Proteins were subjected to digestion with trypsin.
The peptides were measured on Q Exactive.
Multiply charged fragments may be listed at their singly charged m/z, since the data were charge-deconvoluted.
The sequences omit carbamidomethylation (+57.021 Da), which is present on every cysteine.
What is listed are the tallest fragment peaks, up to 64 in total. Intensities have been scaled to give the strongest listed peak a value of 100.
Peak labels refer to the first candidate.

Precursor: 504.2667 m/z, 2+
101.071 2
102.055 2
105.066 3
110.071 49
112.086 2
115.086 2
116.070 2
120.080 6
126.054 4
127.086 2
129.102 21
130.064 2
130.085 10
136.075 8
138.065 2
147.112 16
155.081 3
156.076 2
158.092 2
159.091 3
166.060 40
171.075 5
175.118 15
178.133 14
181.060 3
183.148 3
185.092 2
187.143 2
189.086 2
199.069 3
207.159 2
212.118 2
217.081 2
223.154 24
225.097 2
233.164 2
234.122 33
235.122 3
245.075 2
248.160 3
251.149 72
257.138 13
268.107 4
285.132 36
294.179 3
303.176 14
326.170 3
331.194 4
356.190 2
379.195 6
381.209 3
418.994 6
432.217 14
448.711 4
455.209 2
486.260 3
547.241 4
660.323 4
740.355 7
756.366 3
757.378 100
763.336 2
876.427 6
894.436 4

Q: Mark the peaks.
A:
imm(Q): 101.07
imm(E): 102.06
imm(H): 110.07
imm(R-NH3): 112.09
y1-NH3: 158.09
y1: 175.12
internal DE-CO: 217.08
a2: 223.15
internal DE: 245.08
b2: 251.15
y2: 303.18
internal PLD: 326.17
y6²⁺: 379.20
y3: 432.22
internal PLDE: 455.21
y4: 547.24
y5: 660.32
y6-NH3: 740.36
y6: 757.38
y7-H2O: 876.43
y7: 894.44

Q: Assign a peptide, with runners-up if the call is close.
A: LHPLDEQR, 99%

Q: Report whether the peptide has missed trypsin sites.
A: Missed sites: 0.